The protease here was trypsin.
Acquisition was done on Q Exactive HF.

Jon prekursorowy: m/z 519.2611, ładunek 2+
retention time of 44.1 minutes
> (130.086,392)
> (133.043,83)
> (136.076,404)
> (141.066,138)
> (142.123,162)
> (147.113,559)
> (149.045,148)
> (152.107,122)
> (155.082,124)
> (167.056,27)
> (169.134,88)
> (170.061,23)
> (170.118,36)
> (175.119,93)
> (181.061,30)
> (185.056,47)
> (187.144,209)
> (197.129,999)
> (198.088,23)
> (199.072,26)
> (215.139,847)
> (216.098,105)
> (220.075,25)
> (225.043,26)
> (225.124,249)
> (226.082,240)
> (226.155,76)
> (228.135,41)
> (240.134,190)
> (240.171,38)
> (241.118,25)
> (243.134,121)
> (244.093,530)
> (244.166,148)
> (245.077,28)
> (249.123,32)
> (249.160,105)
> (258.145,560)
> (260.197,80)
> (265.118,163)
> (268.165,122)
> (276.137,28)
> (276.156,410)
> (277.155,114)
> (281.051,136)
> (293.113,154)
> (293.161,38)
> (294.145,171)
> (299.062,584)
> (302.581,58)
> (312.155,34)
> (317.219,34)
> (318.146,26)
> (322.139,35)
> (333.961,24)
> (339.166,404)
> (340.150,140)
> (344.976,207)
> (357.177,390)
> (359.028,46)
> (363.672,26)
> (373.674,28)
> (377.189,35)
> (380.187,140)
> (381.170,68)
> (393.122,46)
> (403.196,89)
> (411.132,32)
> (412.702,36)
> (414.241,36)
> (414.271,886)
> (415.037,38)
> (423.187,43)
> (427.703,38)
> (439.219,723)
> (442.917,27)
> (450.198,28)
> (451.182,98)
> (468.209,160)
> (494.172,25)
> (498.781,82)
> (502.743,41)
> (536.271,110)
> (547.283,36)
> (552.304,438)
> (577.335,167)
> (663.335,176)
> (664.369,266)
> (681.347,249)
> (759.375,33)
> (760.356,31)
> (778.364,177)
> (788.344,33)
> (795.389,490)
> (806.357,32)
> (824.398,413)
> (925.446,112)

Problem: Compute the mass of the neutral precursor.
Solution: The expression (m/z − 1.00728) × 2 evaluates to 1036.508 Da.

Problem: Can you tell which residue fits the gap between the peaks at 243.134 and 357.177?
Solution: Observed difference: 114.043. Matching residue: asparagine (N). Residue mass: 114.043.

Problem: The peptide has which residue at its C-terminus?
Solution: That is lysine (K).

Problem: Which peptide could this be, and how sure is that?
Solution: ELNELYEK
Match probability: 99%

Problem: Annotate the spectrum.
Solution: 130.086 y1-NH3, 136.076 immonium Y, 147.113 y1, 215.139 a2, 216.098 int. NE-CO, 225.124 b2-H2O, 226.082 int. NE-H2O, 228.135 int. LN, 243.134 b2, 244.093 int. NE, 249.160 int. LY-CO, 258.145 y2-H2O, 265.118 int. YE-CO, 276.156 y2, 277.155 int. LY, 293.113 int. YE, 339.166 b3-H2O, 340.150 b3-NH3, 357.177 b3, 439.219 y3, 468.209 b4-H2O, 552.304 y4, 663.335 y5-H2O, 681.347 y5, 778.364 y6-NH3, 795.389 y6

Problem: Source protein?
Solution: Glutathione peroxidase (KK1_016004, A0A151T374), residues 50 to 57.

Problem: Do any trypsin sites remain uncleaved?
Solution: Count: 0.

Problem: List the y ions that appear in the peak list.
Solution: y1, y2, y3, y4, y5 and y6.